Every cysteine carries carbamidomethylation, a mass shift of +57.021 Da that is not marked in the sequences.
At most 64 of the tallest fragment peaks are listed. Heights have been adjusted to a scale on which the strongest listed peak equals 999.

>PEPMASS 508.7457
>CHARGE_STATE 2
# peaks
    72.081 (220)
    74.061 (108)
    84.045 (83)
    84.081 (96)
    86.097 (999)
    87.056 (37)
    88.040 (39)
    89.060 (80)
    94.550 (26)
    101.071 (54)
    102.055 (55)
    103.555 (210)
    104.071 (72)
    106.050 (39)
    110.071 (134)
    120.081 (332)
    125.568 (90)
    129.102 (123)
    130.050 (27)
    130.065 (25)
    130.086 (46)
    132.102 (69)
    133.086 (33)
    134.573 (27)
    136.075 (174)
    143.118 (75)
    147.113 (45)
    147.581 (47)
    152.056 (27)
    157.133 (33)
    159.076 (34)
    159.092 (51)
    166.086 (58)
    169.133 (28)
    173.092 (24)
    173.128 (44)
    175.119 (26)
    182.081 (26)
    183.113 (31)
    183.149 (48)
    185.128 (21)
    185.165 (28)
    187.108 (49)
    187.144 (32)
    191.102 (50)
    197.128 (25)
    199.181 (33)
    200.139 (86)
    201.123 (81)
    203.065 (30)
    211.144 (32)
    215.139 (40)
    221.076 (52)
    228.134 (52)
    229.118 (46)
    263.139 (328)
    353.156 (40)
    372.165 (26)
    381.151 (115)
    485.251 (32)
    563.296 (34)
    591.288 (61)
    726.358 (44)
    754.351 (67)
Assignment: DAGHPLYPF
Probability: 95%
Formula: C49H65N11O13
Mass error: +0.5 ppm
Intensity explained: 49%
Backbone bonds with an ion: 4 of 8
Protein match: Aldo-keto reductase family 1 member A1 (Akr1a1, Q9JII6)
Location: 313-321
Precursor neutral mass: 1015.477 Da
Order not fixed by the main ion series: D1-H4, P5-L6
Fragment annotation: 86.097 -> imm. L/I, 120.081 -> imm. F, 263.139 -> y2, 136.075 -> imm. Y, 110.071 -> imm. H, 381.151 -> b4, 754.351 -> b7, 591.288 -> b6, 166.086 -> y1, 183.149 -> int(PL-CO), 726.358 -> a7, 353.156 -> a4, 88.040 -> a1, 563.296 -> a6, 159.076 -> a2, 211.144 -> int(PL)

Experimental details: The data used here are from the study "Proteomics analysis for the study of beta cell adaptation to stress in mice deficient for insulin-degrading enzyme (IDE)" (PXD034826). Sample source (organism): Mus musculus. Recorded for this sample: strain: NOD; material: pancreatic islets. The peptides come from proteins digested with trypsin. The data come from timsTOF. Note that fragments of known charge are reported as if singly charged.